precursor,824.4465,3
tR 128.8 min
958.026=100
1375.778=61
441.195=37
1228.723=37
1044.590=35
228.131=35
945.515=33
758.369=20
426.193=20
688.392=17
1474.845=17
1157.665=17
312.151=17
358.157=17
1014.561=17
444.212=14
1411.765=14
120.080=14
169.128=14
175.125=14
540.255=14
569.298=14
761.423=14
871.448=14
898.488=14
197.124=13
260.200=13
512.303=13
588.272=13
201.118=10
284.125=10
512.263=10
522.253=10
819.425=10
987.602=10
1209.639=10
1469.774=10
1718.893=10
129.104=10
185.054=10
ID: INSELPVDEVFAIVEKAIDELK [0.99]
Modified residues: none
Chemical formula: C112H183N25O37
Monoisotopic mass: 2470.3207 Da
Matched intensity: 64%
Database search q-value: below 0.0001
Observed mass: 2470.318 Da
Stretches of unproven order: I1-N2, S3-E4, P6-V7, D8-E9, E15-K16, A17-E20, L21-K22
Fragment assignments: [(120.08, "immonium F"), (129.10, "y1-H2O"), (228.13, "b2"), (260.20, "y2"), (358.16, "internal IDE"), (426.19, "b4-H2O"), (441.20, "internal PVDE"), (444.21, "b4"), (688.39, "y6"), (945.52, "y8"), (958.03, "y17²⁺"), (1014.56, "y18²⁺"), (1044.59, "y9"), (1157.67, "y10"), (1228.72, "y11"), (1375.78, "y12"), (1474.85, "y13"), (1718.89, "y15")]

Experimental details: Species sampled: Cyprinus carpio. Recorded for this sample: material: skin mucus; treatment: Ichthyophthirius multifiliis exposure by cohabitation; time: 1 day post-exposure; group: exposed 1 day. Enzyme: trypsin. Data were collected on TripleTOF 5600.